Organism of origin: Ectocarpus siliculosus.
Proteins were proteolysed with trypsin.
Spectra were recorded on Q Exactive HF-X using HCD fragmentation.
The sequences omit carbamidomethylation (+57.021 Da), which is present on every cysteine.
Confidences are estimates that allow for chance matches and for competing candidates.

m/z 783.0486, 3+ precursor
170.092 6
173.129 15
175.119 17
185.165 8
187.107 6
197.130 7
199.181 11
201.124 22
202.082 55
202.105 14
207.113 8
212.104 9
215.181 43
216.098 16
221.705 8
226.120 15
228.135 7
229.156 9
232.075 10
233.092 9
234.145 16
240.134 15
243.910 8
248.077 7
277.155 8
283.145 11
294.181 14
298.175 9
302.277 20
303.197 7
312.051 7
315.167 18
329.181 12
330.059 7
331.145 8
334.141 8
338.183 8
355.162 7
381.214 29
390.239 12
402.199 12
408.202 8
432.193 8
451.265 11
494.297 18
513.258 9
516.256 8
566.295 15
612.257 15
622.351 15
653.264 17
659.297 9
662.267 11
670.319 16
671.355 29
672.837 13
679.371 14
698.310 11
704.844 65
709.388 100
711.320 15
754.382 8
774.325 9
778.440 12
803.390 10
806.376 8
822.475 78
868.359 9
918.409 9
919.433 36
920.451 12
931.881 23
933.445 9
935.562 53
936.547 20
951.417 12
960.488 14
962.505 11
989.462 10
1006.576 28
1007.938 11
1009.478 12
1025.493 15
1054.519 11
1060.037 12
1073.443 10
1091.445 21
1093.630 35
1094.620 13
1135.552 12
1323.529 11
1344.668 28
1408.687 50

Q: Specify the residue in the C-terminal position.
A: That is lysine (K).

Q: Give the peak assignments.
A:
  294.181 y2
  381.214 y3
  494.297 y4
  622.351 y5
  709.388 y6
  822.475 y7
  935.562 y8
  1093.630 y10
  679.371 y12++
  202.082 b2
  315.167 b3
  402.199 b4
  659.297 b6
  774.325 b7
  1091.445 b10
  277.155 y2-NH3
  1073.443 b10-H2O
  1323.529 b12-H2O
  329.181 int(LSQ)

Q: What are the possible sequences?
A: SNLSQEDTDTYSALISQLSFK (prob. 99%)

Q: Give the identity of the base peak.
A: The identity of the m/z 709.388 peak is y6: the last 6 residues (SQLSFK), charge 1+.

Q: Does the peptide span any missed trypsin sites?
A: Missed sites: 0.

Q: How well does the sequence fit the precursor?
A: Calculated m/z 783.0482 implies an error of +0.5 ppm.